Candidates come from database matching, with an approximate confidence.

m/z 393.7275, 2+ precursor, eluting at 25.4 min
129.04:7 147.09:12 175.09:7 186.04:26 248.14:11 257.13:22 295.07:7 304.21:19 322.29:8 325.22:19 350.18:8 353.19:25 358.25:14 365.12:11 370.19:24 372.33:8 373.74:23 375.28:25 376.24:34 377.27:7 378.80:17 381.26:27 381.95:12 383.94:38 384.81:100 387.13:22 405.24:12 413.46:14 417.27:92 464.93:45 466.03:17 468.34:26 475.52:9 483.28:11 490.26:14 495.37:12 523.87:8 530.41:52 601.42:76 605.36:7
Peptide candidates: {"ANALLER": 0.99}
PTMs: none
Monoisotopic mass: 785.4396 Da
Share of listed intensity explained: 50%
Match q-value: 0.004
Observed mass: 785.440 Da
Annotated peaks: 175.09 [y1], 186.04 [b2], 257.13 [b3], 304.21 [y2], 353.19 [b4-NH3], 358.25 [y6^2], 370.19 [b4], 384.81 [p-H2O^2], 417.27 [y3], 483.28 [b5], 530.41 [y4], 601.42 [y5]

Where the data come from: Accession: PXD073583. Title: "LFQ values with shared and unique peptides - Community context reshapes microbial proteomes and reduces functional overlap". Cleavage enzyme: trypsin. Note that fragmentation was by CID. Expect fragment mass errors of up to 0.5 m/z.